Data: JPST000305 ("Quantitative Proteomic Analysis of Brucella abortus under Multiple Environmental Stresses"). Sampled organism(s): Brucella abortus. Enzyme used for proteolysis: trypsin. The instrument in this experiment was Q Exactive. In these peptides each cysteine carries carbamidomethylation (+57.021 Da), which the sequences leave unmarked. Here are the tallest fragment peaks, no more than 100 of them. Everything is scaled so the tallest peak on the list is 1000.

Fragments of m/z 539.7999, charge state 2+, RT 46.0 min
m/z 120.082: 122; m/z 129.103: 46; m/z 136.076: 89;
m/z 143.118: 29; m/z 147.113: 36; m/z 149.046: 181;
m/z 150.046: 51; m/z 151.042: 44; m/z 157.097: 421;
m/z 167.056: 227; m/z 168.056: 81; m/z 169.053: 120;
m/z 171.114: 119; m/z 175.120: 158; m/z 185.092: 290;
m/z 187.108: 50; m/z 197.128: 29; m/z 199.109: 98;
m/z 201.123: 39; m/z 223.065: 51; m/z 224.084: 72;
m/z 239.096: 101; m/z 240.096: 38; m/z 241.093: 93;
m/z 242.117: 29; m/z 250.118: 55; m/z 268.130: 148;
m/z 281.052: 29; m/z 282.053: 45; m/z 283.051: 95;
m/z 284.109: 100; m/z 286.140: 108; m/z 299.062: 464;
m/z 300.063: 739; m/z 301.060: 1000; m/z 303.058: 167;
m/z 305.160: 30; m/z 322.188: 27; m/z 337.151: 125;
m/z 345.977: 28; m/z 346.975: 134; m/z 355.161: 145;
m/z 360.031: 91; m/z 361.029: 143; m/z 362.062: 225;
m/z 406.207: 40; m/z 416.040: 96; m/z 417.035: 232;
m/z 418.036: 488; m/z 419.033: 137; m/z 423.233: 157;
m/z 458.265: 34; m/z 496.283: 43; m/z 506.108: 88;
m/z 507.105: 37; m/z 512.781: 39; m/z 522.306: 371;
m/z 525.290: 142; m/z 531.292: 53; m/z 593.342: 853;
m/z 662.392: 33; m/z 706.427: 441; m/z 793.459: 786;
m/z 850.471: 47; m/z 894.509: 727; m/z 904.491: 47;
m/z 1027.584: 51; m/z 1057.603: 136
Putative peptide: SPTSLAVTFR (very high, 99%)
Elemental formula: C48H79N13O15; Precursor error: +3.1 ppm; Share of listed intensity explained: 45%; Bonds covered: 9 of 9; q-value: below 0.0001; Source protein: 3-hydroxyisobutyryl-CoA hydrolase (BruAb1_0775, Q57DZ1); Order taken from the database: none
Fragment matches: 175.120: y1, 322.188: y2, 423.233: y3, 522.306: y4, 593.342: y5, 706.427: y6, 793.459: y7, 894.509: y8, 496.283: y9++, 185.092: b2, 286.140: b3, 305.160: y2-NH3, 406.207: y3-NH3, 268.130: b3-H2O, 355.161: b4-H2O, 157.097: a2, 531.292: p-NH3++, 143.118: int. AV-CO, 171.114: int. AV, 199.109: int. PT, 201.123: int. SL, 120.082: imm. F